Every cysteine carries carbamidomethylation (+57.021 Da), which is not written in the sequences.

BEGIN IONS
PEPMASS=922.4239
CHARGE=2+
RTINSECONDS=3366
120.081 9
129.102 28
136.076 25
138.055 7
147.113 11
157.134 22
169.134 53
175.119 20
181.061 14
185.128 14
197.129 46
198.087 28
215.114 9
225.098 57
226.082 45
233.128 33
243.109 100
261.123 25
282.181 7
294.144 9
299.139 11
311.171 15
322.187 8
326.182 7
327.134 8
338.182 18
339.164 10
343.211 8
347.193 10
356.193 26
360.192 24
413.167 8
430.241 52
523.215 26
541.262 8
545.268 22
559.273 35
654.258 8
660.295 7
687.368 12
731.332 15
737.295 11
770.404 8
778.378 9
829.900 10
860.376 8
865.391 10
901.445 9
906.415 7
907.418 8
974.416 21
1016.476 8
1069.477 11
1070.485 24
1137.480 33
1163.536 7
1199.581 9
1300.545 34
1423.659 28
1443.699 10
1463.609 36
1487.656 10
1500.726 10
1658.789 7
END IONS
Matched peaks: {"y1": 175.119, "y3": 343.211, "y4": 430.241, "y5": 545.268, "y6": 660.295, "y7": 731.332, "y8": 860.376, "y9": 974.416, "y10": 1137.480, "y11": 1300.545, "y12": 1463.609, "b2": 185.128, "b3": 282.181, "y3-NH3": 326.182, "a2": 157.134, "PVY internal": 360.192, "Y immonium": 136.076}
Peptide candidates: {"IAPVYYYNEADDSPAR": 0.90}
Formula: C83H118N20O28
Theoretical neutral mass: 1842.8424 Da
Precursor mass error: -5.0 ppm
From protein: Zinc metalloprotease (TDE_2341, Q73K79)
Residues: 135-150
Taxon: Treponema denticola
Precursor neutral mass: 1842.833 Da
Order not shown by the fragments: I1-A2, P14-A15

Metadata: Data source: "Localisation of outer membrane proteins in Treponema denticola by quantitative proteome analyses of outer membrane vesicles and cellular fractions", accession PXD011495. Sample origin: Treponema denticola ATCC 35405. The sample: strain: ATCC 35405. Proteolysis: trypsin. Data were collected on Q Exactive.